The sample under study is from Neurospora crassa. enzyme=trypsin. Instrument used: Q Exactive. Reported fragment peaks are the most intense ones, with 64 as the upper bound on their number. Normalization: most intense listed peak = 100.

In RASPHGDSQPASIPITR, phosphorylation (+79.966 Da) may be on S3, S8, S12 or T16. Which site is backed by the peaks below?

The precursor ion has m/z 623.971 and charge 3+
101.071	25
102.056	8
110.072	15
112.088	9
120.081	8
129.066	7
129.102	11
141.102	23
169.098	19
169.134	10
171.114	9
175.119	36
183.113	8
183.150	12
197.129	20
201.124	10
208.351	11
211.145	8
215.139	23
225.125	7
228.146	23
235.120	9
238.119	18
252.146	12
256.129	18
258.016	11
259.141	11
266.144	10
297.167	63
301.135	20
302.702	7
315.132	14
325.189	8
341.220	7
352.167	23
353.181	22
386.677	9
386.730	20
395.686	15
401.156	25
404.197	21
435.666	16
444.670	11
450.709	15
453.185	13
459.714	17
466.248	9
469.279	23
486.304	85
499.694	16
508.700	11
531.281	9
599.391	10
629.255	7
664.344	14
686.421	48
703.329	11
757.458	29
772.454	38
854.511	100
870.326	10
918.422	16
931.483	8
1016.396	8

Checked against b5^2 at 315.132, b7^2 at 401.156 and b5 at 629.255: S3 fits, no fit for S8. S3 accounts for y6 at 686.421, y7 at 757.458 and y8 at 854.511, which S12 cannot do. Fits S3, not T16: y4 at 486.304, y6 at 686.421 and y8 at 854.511. It is on S3, making the peptide RAS[Phospho]PHGDSQPASIPITR.

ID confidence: confident
Fragment assignments: y1 = 175.119; y4 = 486.304; y5 = 599.391; y6 = 686.421; y7 = 757.458; y8 = 854.511; b2 = 228.146; b5 = 629.255; b5^2 = 315.132; b7^2 = 401.156; b8^2 = 444.670; b9 = 1016.396; b9^2 = 508.700; y2-17 = 259.141; y4-17 = 469.279; b3-98 = 297.167; b5-98 = 531.281; b5-98^2 = 266.144; b7-98 = 703.329; b7-98^2 = 352.167; b8-18 = 870.326; b8-98^2 = 395.686; b8-18^2 = 435.666; b9-98 = 918.422; b9-98^2 = 459.714; b9-18^2 = 499.694; int PA-28 = 141.102; int PA = 169.098; int SI-18 = 183.113; int IP-28 = 183.150; int IT-18 = 197.129; int SI = 201.124; int IP = 211.145; int IT = 215.139; int PH = 235.120; int PAS-18 = 238.119; int PAS = 256.129; immonium Q = 101.071; immonium H = 110.072; immonium R-17 = 112.088